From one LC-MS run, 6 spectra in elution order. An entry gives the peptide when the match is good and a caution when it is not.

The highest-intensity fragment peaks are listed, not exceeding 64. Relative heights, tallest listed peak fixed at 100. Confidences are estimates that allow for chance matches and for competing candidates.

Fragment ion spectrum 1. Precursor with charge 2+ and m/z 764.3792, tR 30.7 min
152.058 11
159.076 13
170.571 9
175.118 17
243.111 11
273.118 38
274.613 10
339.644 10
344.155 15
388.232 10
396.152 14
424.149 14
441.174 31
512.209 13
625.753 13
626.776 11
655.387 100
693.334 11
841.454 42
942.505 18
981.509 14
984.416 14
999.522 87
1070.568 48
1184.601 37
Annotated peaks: 175.118 [y1], 388.232 [y4], 655.387 [y7], 841.454 [y9], 942.505 [y10], 999.522 [y11], 1070.568 [y12], 1184.601 [y13], 159.076 [b2], 273.118 [b3], 344.155 [b4], 981.509 [y11-H2O], 441.174 [b5-NH3], 512.209 [b6-NH3], 243.111 [internal GNA]
Proposed peptide: TGNANAGTGEPGLAAAR
Confidence: 0.99
Precursor error: +0.1 ppm
Stretches of unproven order: T1-G2, G9-E10, P11-L13

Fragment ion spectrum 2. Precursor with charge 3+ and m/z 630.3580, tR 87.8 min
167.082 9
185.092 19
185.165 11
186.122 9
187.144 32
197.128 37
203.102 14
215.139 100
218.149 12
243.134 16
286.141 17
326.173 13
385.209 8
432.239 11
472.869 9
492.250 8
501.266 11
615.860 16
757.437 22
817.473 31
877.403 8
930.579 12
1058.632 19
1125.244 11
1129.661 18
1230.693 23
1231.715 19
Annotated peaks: 218.149 [y2], 432.239 [y4], 817.473 [y7], 930.579 [y8], 1058.632 [y9], 1129.661 [y10], 1230.693 [y11], 615.860 [y11^2], 243.134 [b2], 326.173 [b3-H2O], 215.139 [a2], 185.092 [internal TT-H2O], 203.102 [internal TT], 286.141 [internal DVA], 385.209 [internal VDVA], 501.266 [internal TK[Carbamidomethyl]VD]
Proposed peptide: EITTTITAQITK[Carbamidomethyl]VDVAK
Confidence: 0.70

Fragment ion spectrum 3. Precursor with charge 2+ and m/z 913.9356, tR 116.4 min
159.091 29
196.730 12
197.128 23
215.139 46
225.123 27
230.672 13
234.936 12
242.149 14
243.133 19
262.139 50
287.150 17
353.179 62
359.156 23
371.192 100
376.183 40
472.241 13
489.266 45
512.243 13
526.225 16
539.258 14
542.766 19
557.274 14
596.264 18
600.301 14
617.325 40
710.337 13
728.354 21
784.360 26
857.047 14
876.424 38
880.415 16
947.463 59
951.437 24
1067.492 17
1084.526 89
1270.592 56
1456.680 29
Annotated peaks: 262.139 [y2], 376.183 [y3], 489.266 [y4], 617.325 [y6], 876.424 [y8], 947.463 [y9], 1084.526 [y10], 542.766 [y10^2], 1270.592 [y11], 1456.680 [y12], 243.133 [b2], 371.192 [b3], 557.274 [b4], 880.415 [b6], 951.437 [b7], 359.156 [y3-NH3], 472.241 [y4-NH3], 600.301 [y6-NH3], 728.354 [y7-NH3], 1067.492 [y10-NH3], 784.360 [y13-NH3^2], 225.123 [b2-H2O], 353.179 [b3-H2O], 539.258 [b4-H2O], 215.139 [a2], 242.149 [internal IQ], 526.225 [internal WHAM], 159.091 [Imm-W]
Proposed peptide: EIQWWHAMQGALNDK
Confidence: 0.99
Precursor error: -0.2 ppm
Stretches of unproven order: E1-I2, M8-Q9, G10-A11, D14-K15

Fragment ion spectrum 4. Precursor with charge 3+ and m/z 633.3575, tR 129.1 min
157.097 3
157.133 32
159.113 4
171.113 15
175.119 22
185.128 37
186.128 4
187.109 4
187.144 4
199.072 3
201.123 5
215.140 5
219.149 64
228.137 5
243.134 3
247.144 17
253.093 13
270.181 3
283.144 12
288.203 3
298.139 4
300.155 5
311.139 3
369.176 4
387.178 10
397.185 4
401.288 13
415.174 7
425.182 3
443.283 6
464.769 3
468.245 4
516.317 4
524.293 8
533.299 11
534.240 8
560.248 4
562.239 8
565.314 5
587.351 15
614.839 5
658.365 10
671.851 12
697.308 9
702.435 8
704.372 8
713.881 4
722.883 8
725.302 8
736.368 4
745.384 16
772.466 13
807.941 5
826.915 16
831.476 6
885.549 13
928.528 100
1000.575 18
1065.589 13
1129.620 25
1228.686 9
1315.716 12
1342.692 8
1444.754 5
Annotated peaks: 175.119 [y1], 288.203 [y2], 401.288 [y3], 516.317 [y4], 587.351 [y5], 772.466 [y6], 885.549 [y7], 443.283 [y7^2], 1000.575 [y8], 1129.620 [y9], 565.314 [y9^2], 1228.686 [y10], 614.839 [y10^2], 1315.716 [y11], 658.365 [y11^2], 1444.754 [y12], 722.883 [y12^2], 807.941 [y14^2], 185.128 [b2], 713.881 [y12-H2O^2], 157.133 [a2], 270.181 [internal VGL], 300.155 [internal GLE]
Proposed peptide: LAVGLESVEDLK[Carbamidomethyl]ADLLR
Confidence: 0.90
Precursor error: -0.7 ppm
Stretches of unproven order: L1-A2, G4-L5

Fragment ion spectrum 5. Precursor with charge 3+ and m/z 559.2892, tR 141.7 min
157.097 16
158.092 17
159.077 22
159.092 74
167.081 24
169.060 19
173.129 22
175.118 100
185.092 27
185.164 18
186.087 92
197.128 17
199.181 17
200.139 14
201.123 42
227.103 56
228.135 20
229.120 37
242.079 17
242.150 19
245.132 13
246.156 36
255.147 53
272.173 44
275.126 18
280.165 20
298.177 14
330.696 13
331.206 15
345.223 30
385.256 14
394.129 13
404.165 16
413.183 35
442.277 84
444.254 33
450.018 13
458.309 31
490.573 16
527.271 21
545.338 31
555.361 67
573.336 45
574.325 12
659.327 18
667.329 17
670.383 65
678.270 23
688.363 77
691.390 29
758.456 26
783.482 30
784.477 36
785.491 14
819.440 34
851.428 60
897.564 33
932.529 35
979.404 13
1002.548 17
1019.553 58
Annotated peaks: 175.118 [y1], 246.156 [y2], 345.223 [y3], 458.309 [y4], 573.336 [y5], 688.363 [y6], 851.428 [y7], 186.087 [b2], 169.060 [b2-NH3], 158.092 [a2], 413.183 [internal PEW], 159.092 [Imm-W]
Proposed peptide: ANLPEWLYDDLVAR via the M+1 peak
Confidence: 0.99
Stretches of unproven order: A1-N2, L3-L7

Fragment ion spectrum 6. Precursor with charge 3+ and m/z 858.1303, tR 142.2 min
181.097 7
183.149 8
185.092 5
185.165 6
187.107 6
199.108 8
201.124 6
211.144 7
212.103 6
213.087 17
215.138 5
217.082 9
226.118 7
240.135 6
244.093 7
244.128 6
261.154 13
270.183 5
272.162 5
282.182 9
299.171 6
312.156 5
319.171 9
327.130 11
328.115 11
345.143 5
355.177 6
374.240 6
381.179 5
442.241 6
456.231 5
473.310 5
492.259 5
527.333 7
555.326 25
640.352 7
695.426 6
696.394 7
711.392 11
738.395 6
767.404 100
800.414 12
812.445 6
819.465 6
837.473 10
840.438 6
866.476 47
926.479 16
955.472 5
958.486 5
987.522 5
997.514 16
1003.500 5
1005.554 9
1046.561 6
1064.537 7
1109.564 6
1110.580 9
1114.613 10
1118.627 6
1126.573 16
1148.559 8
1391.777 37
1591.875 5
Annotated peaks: 319.171 [y3], 456.231 [y4], 640.352 [y6], 711.392 [y7], 812.445 [y8], 926.479 [y9], 997.514 [y10], 1110.580 [y11], 1391.777 [y14], 696.394 [y14^2], 1591.875 [y16], 1114.613 [y22^2], 244.093 [b3], 345.143 [b4], 327.130 [b4-H2O], 1064.537 [b11-H2O], 226.118 [internal TAA-H2O], 244.128 [internal TAA], 282.182 [internal PAL], 299.171 [internal LAN]
Proposed peptide: GADTPPLSELTVPALLANTAALHGSR
Confidence: 0.90
Precursor error: +1.3 ppm
Stretches of unproven order: G1-D3, P5-L10, T11-V12, P13-L15, A21-L22, G24-R26

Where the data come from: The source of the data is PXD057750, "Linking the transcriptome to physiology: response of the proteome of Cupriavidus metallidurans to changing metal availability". Derived from Cupriavidus metallidurans CH34. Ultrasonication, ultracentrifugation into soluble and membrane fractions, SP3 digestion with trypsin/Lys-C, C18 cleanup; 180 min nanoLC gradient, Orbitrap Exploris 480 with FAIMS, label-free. The sample: medium: Tris-buffered mineral salt medium with sodium gluconate. The peptides come from proteins digested with trypsin. Which instrument and fragmentation? Orbitrap Exploris 480 and HCD.